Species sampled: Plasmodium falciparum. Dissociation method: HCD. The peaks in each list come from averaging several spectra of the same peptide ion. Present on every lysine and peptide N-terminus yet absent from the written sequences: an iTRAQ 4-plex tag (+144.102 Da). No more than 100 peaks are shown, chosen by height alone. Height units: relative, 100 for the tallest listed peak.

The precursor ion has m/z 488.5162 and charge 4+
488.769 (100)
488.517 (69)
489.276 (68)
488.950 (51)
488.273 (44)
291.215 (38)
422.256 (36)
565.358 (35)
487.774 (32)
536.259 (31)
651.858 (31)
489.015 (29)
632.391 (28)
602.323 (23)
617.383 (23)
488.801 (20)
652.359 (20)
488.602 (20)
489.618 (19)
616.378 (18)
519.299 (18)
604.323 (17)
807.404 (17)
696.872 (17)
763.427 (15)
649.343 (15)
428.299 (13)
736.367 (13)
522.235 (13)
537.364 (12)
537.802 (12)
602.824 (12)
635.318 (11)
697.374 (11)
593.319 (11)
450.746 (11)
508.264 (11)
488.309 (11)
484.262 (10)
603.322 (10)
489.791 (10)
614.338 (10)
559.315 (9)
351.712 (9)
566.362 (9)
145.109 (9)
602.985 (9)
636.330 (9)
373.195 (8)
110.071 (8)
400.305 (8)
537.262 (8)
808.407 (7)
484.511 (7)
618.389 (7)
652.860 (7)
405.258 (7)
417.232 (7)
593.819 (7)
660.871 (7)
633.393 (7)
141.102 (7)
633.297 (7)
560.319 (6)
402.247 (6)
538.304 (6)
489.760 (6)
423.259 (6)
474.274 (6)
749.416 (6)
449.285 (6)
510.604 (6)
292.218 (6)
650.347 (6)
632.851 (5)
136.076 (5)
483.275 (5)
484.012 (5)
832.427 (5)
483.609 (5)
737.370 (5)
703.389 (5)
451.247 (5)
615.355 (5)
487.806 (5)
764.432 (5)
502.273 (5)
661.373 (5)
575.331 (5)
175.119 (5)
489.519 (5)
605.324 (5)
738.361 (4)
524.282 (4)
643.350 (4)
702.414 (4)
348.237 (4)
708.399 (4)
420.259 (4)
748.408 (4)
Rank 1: NNYLVEKNEHMK
Match probability: 99%
Modified residues: only the fixed ones; Explained intensity: 45%
Peak identities:
488.769 parent++++ 13C
488.517 parent++++
291.215 y1
422.256 y2
536.259 b3
651.858 y8++
489.015 parent++++ 13C2
602.323 y7++
652.359 y8++ 13C
696.872 b9++
649.343 b4
537.802 y6++
602.824 y7++ 13C
697.374 b9++ 13C
593.319 y7-H2O++
508.264 a3
484.262 parent-NH3++++
603.322 y7++ 13C2
559.315 y3
145.109 whole tag
373.195 b2
110.071 imm(H)
537.262 b3 13C
484.511 parent-NH3++++ 13C
652.860 y8++ 13C2
593.819 y7-H2O++ 13C
560.319 y3 13C
538.304 y6++ 13C
423.259 y2 13C
510.604 b10+++
292.218 y1 13C
650.347 b4 13C
136.076 imm(Y)
484.012 parent-H2O++++
615.355 internal-VEKN
575.331 b7++
643.350 y8-NH3++
708.399 y9++
748.408 b5